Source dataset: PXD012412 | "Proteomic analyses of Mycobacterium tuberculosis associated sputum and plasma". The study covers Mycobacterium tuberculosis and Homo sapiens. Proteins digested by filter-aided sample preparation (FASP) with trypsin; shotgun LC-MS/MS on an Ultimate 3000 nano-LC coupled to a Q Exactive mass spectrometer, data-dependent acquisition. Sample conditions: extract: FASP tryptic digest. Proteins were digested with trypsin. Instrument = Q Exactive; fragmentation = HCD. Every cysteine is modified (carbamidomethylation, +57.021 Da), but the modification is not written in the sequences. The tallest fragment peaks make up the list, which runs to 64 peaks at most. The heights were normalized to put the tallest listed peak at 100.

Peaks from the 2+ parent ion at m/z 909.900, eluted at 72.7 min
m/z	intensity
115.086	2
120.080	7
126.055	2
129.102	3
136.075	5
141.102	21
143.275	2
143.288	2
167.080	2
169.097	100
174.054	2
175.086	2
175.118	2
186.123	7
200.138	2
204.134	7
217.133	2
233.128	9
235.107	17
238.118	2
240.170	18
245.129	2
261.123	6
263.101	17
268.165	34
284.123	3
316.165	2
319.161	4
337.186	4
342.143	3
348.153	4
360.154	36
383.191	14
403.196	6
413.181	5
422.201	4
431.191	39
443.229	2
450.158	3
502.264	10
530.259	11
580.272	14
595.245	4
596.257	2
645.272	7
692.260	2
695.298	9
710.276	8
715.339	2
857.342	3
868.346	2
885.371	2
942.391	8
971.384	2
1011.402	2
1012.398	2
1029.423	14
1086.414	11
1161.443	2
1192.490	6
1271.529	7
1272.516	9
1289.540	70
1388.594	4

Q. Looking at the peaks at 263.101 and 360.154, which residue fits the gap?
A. The gap comes to 97.053. The residue that fits is proline (P), residue mass 97.053.

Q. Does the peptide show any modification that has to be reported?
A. Yes, oxidation to kynurenine on W10.

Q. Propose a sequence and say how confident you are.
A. DFPAVPYSGW(kyn)DFNDGK
How sure: high
Also possible: n/a

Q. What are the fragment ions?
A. 204.134: y2 +GK, 319.161: y3 +D, 580.272: y5 +FN, 695.298: y6 +D, 885.371: y7 +W(kyn), 942.391: y8 +G, 1029.423: y9 +S, 1192.490: y10 +Y, 1289.540: y11 +P, 645.272: y11++, 263.101: b2 +DF, 360.154: b3 +P, 431.191: b4 +A, 530.259: b5 +V, 129.102: y1-H2O, 186.123: y2-H2O, 868.346: y7-NH3, 1012.398: y9-NH3, 1271.529: y11-H2O, 1272.516: y11-NH3, 342.143: b3-H2O, 413.181: b4-H2O, 235.107: a2, 403.196: a4, 502.264: a5, 141.102: PA-CO internal, 169.097: PA internal, 217.133: FP-CO internal, 233.128: PY-CO internal, 245.129: FP internal, 261.123: PY internal, 268.165: PAV internal, 316.165: FPA internal, 348.153: PYS internal, 450.158: SGW(kyn)D internal, 595.245: PYSGW(kyn) internal, 710.276: PYSGW(kyn)D internal, 120.080: immonium F, 136.075: immonium Y

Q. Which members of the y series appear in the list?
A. y2, y3, y5, y6, y7, y8, y9, y10 and y11.

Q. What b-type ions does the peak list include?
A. b2, b3, b4 and b5.

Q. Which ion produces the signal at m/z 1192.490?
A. m/z 1192.490 represents y10, namely the last 10 residues (YSGWDFNDGK), charge 1+.

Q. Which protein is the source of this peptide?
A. Pancreatic alpha-amylase (AMY2A, P04746, Homo sapiens), residues 140 to 155; the same sequence is also encoded elsewhere (other genes: 2).